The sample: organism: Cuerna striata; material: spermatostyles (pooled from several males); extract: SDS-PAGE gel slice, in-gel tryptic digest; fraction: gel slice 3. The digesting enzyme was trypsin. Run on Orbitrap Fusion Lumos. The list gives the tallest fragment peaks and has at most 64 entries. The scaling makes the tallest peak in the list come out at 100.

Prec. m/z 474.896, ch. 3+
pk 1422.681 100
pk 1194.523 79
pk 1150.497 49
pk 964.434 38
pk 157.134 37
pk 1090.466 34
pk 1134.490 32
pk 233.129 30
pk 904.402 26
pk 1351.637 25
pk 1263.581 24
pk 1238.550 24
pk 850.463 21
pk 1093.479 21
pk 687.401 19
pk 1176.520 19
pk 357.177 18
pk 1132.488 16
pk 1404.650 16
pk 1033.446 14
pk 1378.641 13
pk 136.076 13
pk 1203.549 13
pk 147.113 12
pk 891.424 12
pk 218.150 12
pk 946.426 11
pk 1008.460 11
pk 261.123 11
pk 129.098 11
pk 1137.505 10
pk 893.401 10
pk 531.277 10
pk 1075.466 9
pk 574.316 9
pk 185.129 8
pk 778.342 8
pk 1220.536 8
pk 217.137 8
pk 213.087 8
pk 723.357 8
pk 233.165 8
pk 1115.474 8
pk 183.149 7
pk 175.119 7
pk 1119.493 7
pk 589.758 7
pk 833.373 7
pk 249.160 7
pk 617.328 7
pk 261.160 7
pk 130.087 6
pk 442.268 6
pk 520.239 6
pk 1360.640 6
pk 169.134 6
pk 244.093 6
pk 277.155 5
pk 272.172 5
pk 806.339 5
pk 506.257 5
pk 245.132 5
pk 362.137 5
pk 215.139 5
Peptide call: ALTEAPANLMTPR, carrying a calcium ion in place of two protons (+37.947 Da) at an undetermined site
Assignment confidence: 90%
Observed mass: 1421.666 Da
Assignments: 1422.681 [precursor] | 157.134 [a2] | 1134.490 [b11-NH3] | 1351.637 [y12] | 1238.550 [y11] | 1137.505 [y10] | 185.129 [b2] | 778.342 [a8] | 1220.536 [y11-H2O] | 175.119 [y1] | 1119.493 [y10-H2O] | 272.172 [y2] | 806.339 [b8]